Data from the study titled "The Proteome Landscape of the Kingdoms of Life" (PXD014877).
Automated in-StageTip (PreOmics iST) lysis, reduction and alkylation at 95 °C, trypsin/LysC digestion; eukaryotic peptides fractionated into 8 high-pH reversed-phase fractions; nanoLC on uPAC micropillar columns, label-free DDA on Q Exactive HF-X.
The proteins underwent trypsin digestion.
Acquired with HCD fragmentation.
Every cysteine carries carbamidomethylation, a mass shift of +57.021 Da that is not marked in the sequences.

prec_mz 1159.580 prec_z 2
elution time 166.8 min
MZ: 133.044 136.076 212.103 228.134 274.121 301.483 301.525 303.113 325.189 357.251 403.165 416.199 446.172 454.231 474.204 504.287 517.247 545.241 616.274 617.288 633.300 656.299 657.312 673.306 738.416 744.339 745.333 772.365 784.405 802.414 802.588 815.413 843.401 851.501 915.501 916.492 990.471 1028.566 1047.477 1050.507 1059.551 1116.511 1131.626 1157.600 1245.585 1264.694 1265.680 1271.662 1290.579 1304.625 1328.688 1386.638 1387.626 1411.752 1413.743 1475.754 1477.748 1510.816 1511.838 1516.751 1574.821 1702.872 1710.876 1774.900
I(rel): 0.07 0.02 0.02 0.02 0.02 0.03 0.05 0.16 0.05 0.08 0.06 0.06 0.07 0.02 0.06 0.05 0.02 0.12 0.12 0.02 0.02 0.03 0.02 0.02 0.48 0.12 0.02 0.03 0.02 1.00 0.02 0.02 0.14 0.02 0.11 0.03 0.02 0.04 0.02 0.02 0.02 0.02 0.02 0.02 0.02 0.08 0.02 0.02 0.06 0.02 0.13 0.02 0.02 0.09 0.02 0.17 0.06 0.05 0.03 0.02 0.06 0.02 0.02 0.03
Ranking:
- AACLEAQVFGNELIPSNM[+15.9949]PLK (99%)
Explained intensity: 82%; Observed mass: 2317.145 Da; Residues the ladder does not order: A1-C3, N11-E12, P15-N17, P19-K21
Identified fragments: y7 at 802.414, y7-CH4SO at 738.416, y13 at 1475.754, b3 at 303.113, b8 at 843.401, y12 at 1328.688, b5 at 545.241, b7 at 744.339, b6 at 616.274, y8 at 915.501, y13-CH4SO at 1411.752, y12-CH4SO at 1264.694, y3 at 357.251, imm C(cam) at 133.044, int. PSNM[+15.9949] at 446.172, int. ACLE at 474.204, int. CLE at 403.165, b4 at 416.199, y14 at 1574.821, b12 at 1290.579, y4 at 504.287, y9 at 1028.566, y11 at 1271.662, a8 at 815.413, y7-H2O at 784.405, b13-NH3 at 1386.638, y8-CH4SO at 851.501, b9 at 990.471, int. CL at 274.121, b14 at 1516.751, int. QV at 228.134, b10 at 1047.477, y15 at 1702.872, a5 at 517.247